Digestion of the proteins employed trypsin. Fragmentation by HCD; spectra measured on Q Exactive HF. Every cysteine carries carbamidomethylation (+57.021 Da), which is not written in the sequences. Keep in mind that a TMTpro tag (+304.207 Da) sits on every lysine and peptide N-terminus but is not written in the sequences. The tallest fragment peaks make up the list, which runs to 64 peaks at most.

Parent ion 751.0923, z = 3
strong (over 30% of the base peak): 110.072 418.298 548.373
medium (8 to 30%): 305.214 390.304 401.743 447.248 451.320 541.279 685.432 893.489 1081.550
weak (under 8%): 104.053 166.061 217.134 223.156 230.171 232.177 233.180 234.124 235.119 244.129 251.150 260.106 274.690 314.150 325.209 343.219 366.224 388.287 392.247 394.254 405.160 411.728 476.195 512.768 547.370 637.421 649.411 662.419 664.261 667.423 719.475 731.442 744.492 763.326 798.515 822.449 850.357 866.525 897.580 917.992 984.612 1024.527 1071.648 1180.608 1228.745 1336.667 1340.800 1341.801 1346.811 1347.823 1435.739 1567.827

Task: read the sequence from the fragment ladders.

The 3+ precursor at m/z 751.0923 corresponds to a neutral mass of 2250.255 Da.

We read the y series from the C-terminus, starting from water plus a proton (19.018):
y1 451.320: +432.302 = K(+304.21)
y2 548.373: +97.053 = P
y3 685.432: +137.059 = H
y4 798.515: +113.083 = L/I
y5 897.580: +99.065 = V
y6 984.612: +87.032 = S
y7 1071.648: +87.036 = S
Final y -> MH+: 1179.61 = residues left unassigned

b series from the N-terminal end, starting value H+ (1.007):
b1 418.298: +417.291 = L/I with the terminal +304.21
b3 662.419: +244.121 = maybe F + P, or L/I + M; order not shown
b4 822.449: +160.030 = C(+57.02)
b5 893.489: +71.040 = A
b6 1024.527: +131.038 = M
b7 1081.550: +57.023 = G
b8 1180.608: +99.058 = V

Sequence with mass gaps: L<gap 244.121>CAMGVSSVLHPK. Each L may be isoleucine.

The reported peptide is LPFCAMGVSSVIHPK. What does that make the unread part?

The gap of 244.121 is PF, calculated 244.121.
Its calculated mass is 2250.251 Da, and the precursor gives 2250.255.

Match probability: 99%
Interpreted peaks: 548.373 is y2+; 418.298 is b1+; 110.072 is H immonium; 451.320 is y1+; 893.489 is b5+; 305.214 is cleaved tag; 390.304 is a1+; 685.432 is y3+; 1081.550 is b7+; 662.419 is b3+; 822.449 is b4+; 104.053 is M immonium; 1024.527 is b6+; 343.219 is y3++; 798.515 is y4+; 476.195 is internal PFCA; 251.150 is internal IH; 1180.608 is b8+; 1071.648 is y7+; 667.423 is y3-H2O+; 405.160 is internal PFC; 664.261 is internal PFCAMG; 235.119 is internal HP; 223.156 is internal IH-CO; 1336.667 is b10-H2O+; 260.106 is internal AMG; 897.580 is y5+; 244.129 is internal GVS; 1435.739 is b11-H2O+; 984.612 is y6+; 274.690 is y2++